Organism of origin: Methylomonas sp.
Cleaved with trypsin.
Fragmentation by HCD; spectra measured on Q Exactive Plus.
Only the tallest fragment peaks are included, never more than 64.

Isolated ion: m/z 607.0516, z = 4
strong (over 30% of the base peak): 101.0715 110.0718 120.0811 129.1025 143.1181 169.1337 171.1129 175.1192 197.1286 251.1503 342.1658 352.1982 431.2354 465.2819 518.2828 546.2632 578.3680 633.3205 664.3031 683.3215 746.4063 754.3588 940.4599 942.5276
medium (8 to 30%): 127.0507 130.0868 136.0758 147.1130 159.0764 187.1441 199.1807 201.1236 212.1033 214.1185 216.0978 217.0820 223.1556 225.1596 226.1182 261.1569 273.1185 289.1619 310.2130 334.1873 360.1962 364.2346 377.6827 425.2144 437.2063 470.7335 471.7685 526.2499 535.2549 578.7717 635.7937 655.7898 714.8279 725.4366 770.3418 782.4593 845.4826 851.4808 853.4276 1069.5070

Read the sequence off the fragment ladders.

For precursor m/z 607.0516 and charge 4+: neutral mass 2424.177 Da.

In the y series, reading runs from the C-terminus and begins at water plus a proton (19.018):
y1 175.1192: +156.1014 = R
y2 289.1619: +114.0427 = N
y3 360.1962: +71.0343 = A
y4 431.2354: +71.0392 = A
y5 546.2632: +115.0278 = D
y6 683.3215: +137.0583 = H
y7 754.3588: +71.0373 = A
y8 853.4276: +99.0688 = V
y9 940.4599: +87.0323 = S
y10 1069.5070: +129.0471 = E
Intact peptide (MH+) less the final y ion: 1355.68 = an open gap

Stepping through the b ions from the N-terminus, beginning from a proton (1.007):
b ion 352.1982: +351.1909 = an open gap
b ion 465.2819: +113.0837 = L/I
b ion 578.3680: +113.0861 = L/I
b ion 725.4366: +147.0686 = F
b ion 782.4593: +57.0227 = G

Joining the ladders at b 782.4593 and y 1069.5070: 574.23 = an open gap

From these steps alone: [351.1909 Da]LLFG[574.23 Da]ESVAHDAANR. Read L as L or I.

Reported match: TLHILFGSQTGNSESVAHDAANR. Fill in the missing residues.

351.1909 = TLH (calculated 351.191)
574.23 = SQTGNS (calculated 574.235)
Peptide mass: 2424.178 Da (calculated).

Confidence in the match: 0.99
Marked peaks:
- y1, 175.1192
- y2, 289.1619
- y3, 360.1962
- y4, 431.2354
- y5, 546.2632
- y6, 683.3215
- y6^2+, 342.1658
- y7, 754.3588
- y7^2+, 377.6827
- y8, 853.4276
- y9, 940.4599
- y9^2+, 470.7335
- y10, 1069.5070
- y10^2+, 535.2549
- y11^2+, 578.7717
- y12^2+, 635.7937
- y13^2+, 664.3031
- y14^2+, 714.8279
- b3, 352.1982
- b4, 465.2819
- b5, 578.3680
- b6, 725.4366
- b7, 782.4593
- y10-H2O^2+, 526.2499
- y13-NH3^2+, 655.7898
- y15-NH3^2+, 770.3418
- b2-H2O, 197.1286
- b3-H2O, 334.1873
- b8-H2O, 851.4808
- a2, 187.1441
- internal-VA-CO, 143.1181
- internal-TG, 159.0764
- internal-VA, 171.1129
- internal-SQ, 216.0978
- internal-SE, 217.0820
- internal-LH-CO, 223.1556
- internal-LH, 251.1503
- internal-GSQ, 273.1185
- internal-LHI, 364.2346
- Imm-Q, 101.0715
- Imm-H, 110.0718
- Imm-F, 120.0811